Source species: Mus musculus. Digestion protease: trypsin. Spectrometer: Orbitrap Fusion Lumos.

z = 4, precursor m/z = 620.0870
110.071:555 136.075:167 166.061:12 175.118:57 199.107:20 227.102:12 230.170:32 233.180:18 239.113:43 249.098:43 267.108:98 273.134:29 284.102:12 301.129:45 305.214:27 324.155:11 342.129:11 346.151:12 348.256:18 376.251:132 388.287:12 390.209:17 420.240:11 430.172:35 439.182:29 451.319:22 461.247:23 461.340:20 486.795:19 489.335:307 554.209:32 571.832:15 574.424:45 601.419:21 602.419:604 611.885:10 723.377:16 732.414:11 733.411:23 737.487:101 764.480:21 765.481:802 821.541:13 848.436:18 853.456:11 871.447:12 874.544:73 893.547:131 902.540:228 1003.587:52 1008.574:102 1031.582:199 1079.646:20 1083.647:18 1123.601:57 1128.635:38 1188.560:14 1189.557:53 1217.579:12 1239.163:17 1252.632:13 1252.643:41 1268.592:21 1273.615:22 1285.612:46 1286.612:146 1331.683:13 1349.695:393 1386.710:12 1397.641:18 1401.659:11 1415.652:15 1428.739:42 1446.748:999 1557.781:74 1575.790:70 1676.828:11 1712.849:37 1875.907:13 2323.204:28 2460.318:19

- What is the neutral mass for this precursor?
  Evaluating 4 × (m/z − 1.00728) gives 2476.319 Da.

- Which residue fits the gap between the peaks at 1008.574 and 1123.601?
  The peaks are 115.027 apart, matching aspartate (D) with residue mass 115.027.

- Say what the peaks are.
  175.118 y1
390.209 y3
461.247 y4
893.547 y5
1008.574 y6
1123.601 y7
1252.643 y8
1349.695 y9
1446.748 y10
1575.790 y11
1712.849 y12
1875.907 y13
376.251 b1
489.335 b2
602.419 b3
765.481 b4
902.540 b5
1031.582 b6
1128.635 b7
1331.683 y9-H2O
1428.739 y10-H2O
1557.781 y11-H2O
348.256 a1
461.340 a2
574.424 a3
737.487 a4
874.544 a5
1003.587 a6
1239.163 precursor++
199.107 int(EP-CO)
227.102 int(EP)
239.113 int(HE-CO)
249.098 int(HE-H2O)
267.108 int(HE)
273.134 int(YH-CO)
301.129 int(YH)
324.155 int(EPP)
342.129 int(PED)
430.172 int(YHE)
439.182 int(PPED)
554.209 int(PPEDD)
110.071 immonium H
136.075 immonium Y
305.214 cleaved tag

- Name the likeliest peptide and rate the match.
  [TMTpro]-ALLYHEPPEDDK[TMTpro]ASQR
Confidence in the match: almost certain
Could also be: nothing close

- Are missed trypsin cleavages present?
  Yes; the enzyme missed 1, after K12.

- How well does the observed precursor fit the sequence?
  Referenced to the computed m/z of 620.0875, the error is -0.7 ppm.